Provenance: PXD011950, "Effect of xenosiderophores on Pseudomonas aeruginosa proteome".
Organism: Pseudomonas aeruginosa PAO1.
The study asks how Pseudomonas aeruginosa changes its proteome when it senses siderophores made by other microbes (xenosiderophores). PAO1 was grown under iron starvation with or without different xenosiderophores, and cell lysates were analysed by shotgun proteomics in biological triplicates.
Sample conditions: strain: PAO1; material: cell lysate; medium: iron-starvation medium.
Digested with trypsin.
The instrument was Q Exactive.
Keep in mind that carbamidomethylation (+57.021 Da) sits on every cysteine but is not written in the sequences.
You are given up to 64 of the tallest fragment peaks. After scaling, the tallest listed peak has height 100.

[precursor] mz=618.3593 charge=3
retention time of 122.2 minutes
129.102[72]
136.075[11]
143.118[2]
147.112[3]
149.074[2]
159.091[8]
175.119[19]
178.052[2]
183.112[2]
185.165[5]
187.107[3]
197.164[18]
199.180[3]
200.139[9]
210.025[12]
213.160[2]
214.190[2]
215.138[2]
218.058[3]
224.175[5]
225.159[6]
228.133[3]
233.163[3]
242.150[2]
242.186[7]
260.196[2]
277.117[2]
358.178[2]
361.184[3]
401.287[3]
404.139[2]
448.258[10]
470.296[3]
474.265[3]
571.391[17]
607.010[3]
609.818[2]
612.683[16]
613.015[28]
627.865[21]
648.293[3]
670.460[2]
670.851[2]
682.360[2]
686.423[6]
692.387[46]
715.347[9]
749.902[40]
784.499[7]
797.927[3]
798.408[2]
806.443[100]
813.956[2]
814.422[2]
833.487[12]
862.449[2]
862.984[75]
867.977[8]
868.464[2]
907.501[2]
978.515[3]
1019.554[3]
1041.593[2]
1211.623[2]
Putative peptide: KLLDEGRAGENVGILLR
Assignment confidence: 99%
Mods: none
Chemical formula: C80H141N25O25
Theoretical neutral mass: 1852.0530 Da
Error: +1.6 ppm
Explained intensity: 61%
Source protein: Elongation factor Tu (tufA, P09591)
Residues: 267-283
Species: Pseudomonas aeruginosa
Neutral mass: 1852.056 Da
Fragment ions:
175.119,y1
214.190,a2
224.175,b2-H2O
225.159,b2-NH3
242.186,b2
401.287,y3
470.296,b4
571.391,y5
612.683,precursor-NH3^3
613.015,precursor-NH3^3 isotope
627.865,y12^2
670.460,y6
692.387,y13^2
749.902,y14^2
784.499,y7
797.927,y15-NH3^2
806.443,y15^2
862.984,y16^2